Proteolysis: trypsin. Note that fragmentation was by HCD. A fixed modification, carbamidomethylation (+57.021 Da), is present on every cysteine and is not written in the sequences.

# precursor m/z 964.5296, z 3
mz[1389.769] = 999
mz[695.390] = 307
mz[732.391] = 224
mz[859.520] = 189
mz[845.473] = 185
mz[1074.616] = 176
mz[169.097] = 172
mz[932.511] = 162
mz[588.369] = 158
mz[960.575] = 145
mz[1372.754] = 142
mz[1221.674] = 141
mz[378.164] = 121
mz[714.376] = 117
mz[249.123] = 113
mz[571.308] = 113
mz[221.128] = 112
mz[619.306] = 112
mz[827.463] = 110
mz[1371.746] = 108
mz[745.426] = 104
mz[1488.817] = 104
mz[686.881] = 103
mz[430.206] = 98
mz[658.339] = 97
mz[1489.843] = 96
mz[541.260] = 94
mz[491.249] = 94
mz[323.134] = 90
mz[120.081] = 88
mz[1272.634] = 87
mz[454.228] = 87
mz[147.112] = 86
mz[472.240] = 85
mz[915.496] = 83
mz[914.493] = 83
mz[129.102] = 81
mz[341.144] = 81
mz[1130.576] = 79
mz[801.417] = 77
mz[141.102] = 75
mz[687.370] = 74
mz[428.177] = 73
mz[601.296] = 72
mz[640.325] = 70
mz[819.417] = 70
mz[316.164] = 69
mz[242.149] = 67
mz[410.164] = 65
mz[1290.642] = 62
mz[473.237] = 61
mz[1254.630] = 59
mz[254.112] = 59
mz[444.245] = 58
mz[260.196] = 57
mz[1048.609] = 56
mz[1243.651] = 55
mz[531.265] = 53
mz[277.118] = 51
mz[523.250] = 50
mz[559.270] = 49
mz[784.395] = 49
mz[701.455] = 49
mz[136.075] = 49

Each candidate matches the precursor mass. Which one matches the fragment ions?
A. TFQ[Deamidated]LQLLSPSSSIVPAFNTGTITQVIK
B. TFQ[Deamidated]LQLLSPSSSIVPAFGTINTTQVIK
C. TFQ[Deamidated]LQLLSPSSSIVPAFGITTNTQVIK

The peptide is TFQ[Deamidated]LQLLSPSSSIVPAFNTGTITQVIK (A). Matched b and y ions by option: 18 for A, 16 for B and 16 for C.

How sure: 99%
Matched peaks: 147.11 y1, 260.20 y2, 588.37 y5, 701.46 y6, 859.52 y8, 960.58 y9, 1074.62 y10, 1221.67 y11, 1389.77 y13, 695.39 y13++, 249.12 b2, 378.16 b3, 491.25 b4, 619.31 b5, 732.39 b6, 845.47 b7, 932.51 b8, 1290.64 b12, 129.10 y1-H2O, 1371.75 y13-H2O, 1372.75 y13-NH3, 686.88 y13-NH3++, 473.24 b4-H2O, 601.30 b5-H2O, 714.38 b6-H2O, 827.46 b7-H2O, 914.49 b8-H2O, 1272.63 b12-H2O, 221.13 a2, 141.10 int. PA-CO, 169.10 int. PA, 242.15 int. LQ, 277.12 int. FQ[Deamidated], 316.16 int. PAF, 430.21 int. PAFN, 444.25 int. TITQ, 472.24 int. PSSSI, 571.31 int. PSSSIV, 120.08 F immonium, 915.50 b8-H2O 13C